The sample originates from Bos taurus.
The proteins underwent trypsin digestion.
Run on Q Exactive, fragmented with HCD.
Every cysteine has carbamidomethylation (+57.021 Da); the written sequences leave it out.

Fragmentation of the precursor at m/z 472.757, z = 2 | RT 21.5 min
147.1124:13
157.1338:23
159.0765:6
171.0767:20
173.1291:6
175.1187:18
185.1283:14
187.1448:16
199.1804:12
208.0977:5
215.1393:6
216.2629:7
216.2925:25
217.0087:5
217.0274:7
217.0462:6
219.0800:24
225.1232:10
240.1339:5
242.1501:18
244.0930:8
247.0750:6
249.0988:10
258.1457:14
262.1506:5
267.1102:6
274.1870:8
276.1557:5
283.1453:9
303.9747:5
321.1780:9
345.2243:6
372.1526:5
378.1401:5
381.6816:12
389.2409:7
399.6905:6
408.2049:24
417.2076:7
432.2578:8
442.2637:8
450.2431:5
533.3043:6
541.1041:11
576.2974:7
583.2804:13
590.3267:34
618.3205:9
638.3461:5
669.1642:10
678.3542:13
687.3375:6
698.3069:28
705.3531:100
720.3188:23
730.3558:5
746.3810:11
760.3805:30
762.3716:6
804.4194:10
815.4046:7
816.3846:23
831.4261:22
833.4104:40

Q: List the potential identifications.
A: LANEQIEK (confidence 98%)

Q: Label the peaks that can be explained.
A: 147.1124 [y1] | 157.1338 [a2] | 185.1283 [b2] | 258.1457 [y2-H2O] | 276.1557 [y2] | 389.2409 [y3] | 760.3805 [y6] | 831.4261 [y7]